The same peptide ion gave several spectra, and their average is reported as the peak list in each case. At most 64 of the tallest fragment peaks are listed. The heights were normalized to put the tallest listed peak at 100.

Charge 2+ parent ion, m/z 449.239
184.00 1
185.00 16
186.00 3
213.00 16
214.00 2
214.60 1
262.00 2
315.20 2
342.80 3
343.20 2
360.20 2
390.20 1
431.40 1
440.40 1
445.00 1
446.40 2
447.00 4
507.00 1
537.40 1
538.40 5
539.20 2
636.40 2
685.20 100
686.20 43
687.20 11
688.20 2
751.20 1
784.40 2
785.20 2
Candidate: IVFFEDK
Confidence: 0.99
Also possible: none close
Elemental formula: C44H64N8O12; Order not fixed by the main ion series: F4-E5, D6-K7
Fragment ions: 185.00 (a2); 213.00 (b2); 262.00 (y2); 538.40 (y4); 685.20 (y5); 686.20 (y5 iso1); 784.40 (y6)

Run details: Material from Danio rerio was analysed. Fragmented by CID. Expect fragment mass errors of up to 0.5 m/z.